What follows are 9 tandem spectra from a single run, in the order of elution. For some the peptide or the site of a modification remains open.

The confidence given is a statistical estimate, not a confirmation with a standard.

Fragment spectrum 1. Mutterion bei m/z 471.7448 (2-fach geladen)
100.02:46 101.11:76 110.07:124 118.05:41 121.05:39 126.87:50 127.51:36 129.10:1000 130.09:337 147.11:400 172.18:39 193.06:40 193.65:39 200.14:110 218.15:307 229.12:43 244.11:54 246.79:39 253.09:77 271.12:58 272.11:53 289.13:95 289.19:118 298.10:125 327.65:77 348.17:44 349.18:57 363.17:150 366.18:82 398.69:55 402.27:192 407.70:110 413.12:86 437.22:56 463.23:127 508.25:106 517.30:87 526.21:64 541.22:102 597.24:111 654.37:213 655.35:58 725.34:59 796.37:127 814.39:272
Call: KC(+57.02)HDLAAK - confident, 99%
Fragment matches:
a1: 101.11
imm H: 110.07
y1-H2O: 129.10
y1-NH3: 130.09
y1: 147.11
y2-H2O: 200.14
y2: 218.15
DL internal: 229.12
HD internal: 253.09
b2-H2O: 271.12
b2-NH3: 272.11
b2: 289.13
y3: 289.19
C(+57.02)H internal: 298.10
b5++: 327.65
b6++: 363.17
HDL internal: 366.18
b7++: 398.69
y4: 402.27
y7++: 407.70
C(+57.02)HD internal: 413.12
HDLA internal: 437.22
precursor-NH3++: 463.23
y5: 517.30
C(+57.02)HDL internal: 526.21
b4: 541.22
y6: 654.37
b6: 725.34
b7: 796.37
y7: 814.39

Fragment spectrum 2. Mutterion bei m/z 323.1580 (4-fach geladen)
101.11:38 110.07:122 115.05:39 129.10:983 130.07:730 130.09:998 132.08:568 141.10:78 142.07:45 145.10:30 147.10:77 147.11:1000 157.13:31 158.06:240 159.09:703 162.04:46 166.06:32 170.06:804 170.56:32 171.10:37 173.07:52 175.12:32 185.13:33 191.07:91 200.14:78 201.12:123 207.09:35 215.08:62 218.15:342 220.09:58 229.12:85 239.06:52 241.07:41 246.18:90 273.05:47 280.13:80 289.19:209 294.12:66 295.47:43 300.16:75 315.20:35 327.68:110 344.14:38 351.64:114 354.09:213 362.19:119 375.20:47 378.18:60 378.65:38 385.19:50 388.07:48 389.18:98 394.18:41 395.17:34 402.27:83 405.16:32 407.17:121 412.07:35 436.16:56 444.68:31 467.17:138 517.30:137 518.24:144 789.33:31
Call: unidentified

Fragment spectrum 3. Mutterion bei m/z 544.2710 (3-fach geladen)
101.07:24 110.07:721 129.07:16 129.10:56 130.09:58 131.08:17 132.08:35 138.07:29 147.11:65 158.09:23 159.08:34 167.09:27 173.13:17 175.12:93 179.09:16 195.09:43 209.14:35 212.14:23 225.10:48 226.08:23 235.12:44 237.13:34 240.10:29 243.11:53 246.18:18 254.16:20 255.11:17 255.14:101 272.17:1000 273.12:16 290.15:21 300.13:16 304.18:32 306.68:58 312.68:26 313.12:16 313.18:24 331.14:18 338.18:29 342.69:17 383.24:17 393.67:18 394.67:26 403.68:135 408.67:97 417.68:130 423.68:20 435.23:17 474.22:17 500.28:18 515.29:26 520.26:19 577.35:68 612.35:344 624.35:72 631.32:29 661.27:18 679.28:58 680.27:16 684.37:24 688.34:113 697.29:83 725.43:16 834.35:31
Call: HGGEQTSHIPSEVPR - confident, 99%
Fragment matches:
imm Q: 101.07
imm H: 110.07
y1-NH3: 158.09
a2: 167.09
y1: 175.12
b2: 195.09
y2-H2O: 254.16
b5++: 255.11
y2-NH3: 255.14
y2: 272.17
y6++: 342.69
b8-H2O++: 408.67
b8++: 417.68
b9++: 474.22
y4: 500.28
b7-H2O: 679.28
b7-NH3: 680.27
y6: 684.37
b7: 697.29
b8: 834.35
Probably mixed in: HSLPPHPTHVLGEGHPPHVK [z=4] - y1 147.11, b2 225.10, y2 246.18, b3 338.18, y3 383.24, b4 435.23, y5 577.35

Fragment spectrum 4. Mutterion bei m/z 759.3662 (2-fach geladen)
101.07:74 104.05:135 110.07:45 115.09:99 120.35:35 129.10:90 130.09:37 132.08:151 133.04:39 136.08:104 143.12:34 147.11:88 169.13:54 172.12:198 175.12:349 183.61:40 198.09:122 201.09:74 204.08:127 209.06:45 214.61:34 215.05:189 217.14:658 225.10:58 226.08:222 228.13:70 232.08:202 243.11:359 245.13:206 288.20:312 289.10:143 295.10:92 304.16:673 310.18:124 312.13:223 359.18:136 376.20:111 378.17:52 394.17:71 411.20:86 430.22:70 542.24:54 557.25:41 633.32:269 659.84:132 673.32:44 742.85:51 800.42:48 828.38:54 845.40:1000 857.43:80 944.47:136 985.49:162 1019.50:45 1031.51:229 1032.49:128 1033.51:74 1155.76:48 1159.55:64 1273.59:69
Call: MINQSVPDTIDER - confident, 99%
Fragment matches:
imm Q: 101.07
imm M: 104.05
y1: 175.12
a2: 217.14
IN internal: 228.13
NQ internal: 243.11
b2: 245.13
y2: 304.16
b3: 359.18
y5: 633.32
y7-NH3: 828.38
y7: 845.40
y8: 944.47
y9: 1031.51
y10: 1159.55
y11: 1273.59

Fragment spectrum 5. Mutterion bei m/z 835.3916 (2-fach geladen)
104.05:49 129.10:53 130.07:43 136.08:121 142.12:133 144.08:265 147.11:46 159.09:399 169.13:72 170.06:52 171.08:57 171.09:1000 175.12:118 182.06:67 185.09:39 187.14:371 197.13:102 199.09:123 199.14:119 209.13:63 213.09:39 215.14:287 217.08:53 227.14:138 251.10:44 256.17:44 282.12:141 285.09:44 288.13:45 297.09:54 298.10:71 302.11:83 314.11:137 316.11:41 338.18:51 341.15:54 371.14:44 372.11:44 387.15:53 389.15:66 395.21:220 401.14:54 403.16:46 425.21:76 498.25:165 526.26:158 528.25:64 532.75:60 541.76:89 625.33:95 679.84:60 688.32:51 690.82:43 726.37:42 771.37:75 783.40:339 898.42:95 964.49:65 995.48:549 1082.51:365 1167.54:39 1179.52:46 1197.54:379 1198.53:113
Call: unassigned

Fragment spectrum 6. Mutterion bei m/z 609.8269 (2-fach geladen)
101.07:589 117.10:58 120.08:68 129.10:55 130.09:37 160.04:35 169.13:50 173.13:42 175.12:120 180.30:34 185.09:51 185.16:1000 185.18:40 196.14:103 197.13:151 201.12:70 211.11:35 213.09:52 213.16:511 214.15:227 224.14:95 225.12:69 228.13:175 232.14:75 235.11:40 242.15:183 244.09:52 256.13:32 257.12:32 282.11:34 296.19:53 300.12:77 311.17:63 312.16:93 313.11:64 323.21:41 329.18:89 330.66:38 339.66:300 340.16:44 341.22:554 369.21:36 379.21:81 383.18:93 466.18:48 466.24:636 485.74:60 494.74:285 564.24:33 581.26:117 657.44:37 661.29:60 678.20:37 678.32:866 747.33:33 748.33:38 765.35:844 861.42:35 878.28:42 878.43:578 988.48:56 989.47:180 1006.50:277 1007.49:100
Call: LVQLSPDSFGR - confident, 99%
Fragment matches:
imm Q: 101.07
imm F: 120.08
LS-CO internal: 173.13
y1: 175.12
SP internal: 185.09
a2: 185.16
LS internal: 201.12
PD internal: 213.09
b2: 213.16
QL-CO internal: 214.15
VQ internal: 228.13
y2: 232.14
SF internal: 235.11
QL internal: 242.15
SPD-H2O internal: 282.11
SPD internal: 300.12
QLS-H2O internal: 311.17
b3-H2O: 323.21
QLS internal: 329.18
y6-H2O++: 330.66
y6++: 339.66
b3: 341.22
y3: 379.21
y7++: 383.18
y4: 466.24
y9-H2O++: 494.74
y5-NH3: 564.24
y5: 581.26
y6-NH3: 661.29
y6: 678.32
y7-H2O: 747.33
y7-NH3: 748.33
y7: 765.35
y8: 878.43
y9-H2O: 988.48
y9-NH3: 989.47
y9: 1006.50

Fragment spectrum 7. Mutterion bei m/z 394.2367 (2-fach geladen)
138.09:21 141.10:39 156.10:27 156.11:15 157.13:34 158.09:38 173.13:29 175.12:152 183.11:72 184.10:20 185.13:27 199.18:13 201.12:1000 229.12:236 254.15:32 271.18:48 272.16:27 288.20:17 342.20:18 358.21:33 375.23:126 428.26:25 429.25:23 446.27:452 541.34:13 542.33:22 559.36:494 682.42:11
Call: DLLASLR - confident, 98%
Fragment matches:
LA-CO internal: 157.13
y1-NH3: 158.09
y1: 175.12
LA internal: 185.13
a2: 201.12
b2: 229.12
LAS-H2O internal: 254.15
y2-NH3: 271.18
LAS internal: 272.16
y2: 288.20
b3: 342.20
y3-NH3: 358.21
y3: 375.23
y4-H2O: 428.26
y4-NH3: 429.25
y4: 446.27
y5-H2O: 541.34
y5-NH3: 542.33
y5: 559.36

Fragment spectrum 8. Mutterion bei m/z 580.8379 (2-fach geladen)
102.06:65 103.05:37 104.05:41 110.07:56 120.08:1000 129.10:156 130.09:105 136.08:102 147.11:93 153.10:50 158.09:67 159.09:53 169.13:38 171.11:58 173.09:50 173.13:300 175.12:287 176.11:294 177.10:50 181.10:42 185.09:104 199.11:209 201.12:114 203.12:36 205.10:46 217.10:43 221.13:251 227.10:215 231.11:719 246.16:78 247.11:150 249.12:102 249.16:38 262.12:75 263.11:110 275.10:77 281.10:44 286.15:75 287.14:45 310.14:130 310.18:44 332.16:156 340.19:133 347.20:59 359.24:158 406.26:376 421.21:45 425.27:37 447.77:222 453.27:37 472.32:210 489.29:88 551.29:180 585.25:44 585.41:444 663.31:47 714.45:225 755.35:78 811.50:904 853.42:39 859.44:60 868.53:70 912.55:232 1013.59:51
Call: FTTPELILAR - confident, 99%
Fragment matches:
imm E: 102.06
imm F: 120.08
y1-NH3: 158.09
TP-CO internal: 171.11
y1: 175.12
TP-H2O internal: 181.10
TP internal: 199.11
a2: 221.13
PE internal: 227.10
b2-H2O: 231.11
y2: 246.16
b2: 249.12
b3-H2O: 332.16
PEL internal: 340.19
y3: 359.24
y7++: 406.26
y8-H2O++: 447.77
PELI internal: 453.27
y4: 472.32
y5: 585.41
y6: 714.45
y7: 811.50
y8: 912.55
y9: 1013.59

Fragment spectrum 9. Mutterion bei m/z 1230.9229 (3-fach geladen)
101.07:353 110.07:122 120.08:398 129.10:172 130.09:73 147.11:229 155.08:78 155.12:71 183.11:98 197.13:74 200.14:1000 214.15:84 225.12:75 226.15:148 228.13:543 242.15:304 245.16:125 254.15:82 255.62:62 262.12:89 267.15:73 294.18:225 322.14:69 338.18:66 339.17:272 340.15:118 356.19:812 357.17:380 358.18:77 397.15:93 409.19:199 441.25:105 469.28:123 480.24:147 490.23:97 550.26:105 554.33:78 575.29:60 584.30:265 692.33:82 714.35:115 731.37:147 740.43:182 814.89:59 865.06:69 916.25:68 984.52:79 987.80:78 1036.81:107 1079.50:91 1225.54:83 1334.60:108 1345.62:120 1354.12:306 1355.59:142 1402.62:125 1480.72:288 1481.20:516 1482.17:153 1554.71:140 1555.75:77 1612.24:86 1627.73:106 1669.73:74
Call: NIQLDFPGVPSHLDAAVEC(+57.02)PKGEC(+57.02)NSDSVLFFK - fairly confident, 90%
Fragment matches:
imm Q: 101.07
imm H: 110.07
imm F: 120.08
y1-H2O: 129.10
y1-NH3: 130.09
y1: 147.11
PG internal: 155.08
VP internal: 197.13
a2: 200.14
IQ-CO internal: 214.15
PK internal: 226.15
b2: 228.13
IQ internal: 242.15
PGV internal: 254.15
y2: 294.18
b3-H2O: 338.18
b3-NH3: 339.17
b3: 356.19
QLD internal: 357.17
y3: 441.25
b4: 469.28
y4: 554.33
PGVPSH internal: 575.29
b5: 584.30
b6-NH3: 714.35
b6: 731.37
y6: 740.43
b9: 984.52
y19++: 1079.50
y11: 1345.62
y24++: 1354.12
y12: 1402.62
y27++: 1480.72

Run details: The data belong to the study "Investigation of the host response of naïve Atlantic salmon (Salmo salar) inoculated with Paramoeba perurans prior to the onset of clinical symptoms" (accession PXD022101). Species of origin: Salmo salar. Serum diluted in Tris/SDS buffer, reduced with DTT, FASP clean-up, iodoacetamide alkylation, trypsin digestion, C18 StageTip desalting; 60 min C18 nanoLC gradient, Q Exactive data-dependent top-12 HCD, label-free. Sample conditions: material: blood serum. Digested with trypsin. The spectra come from Q Exactive, and fragmentation was by HCD.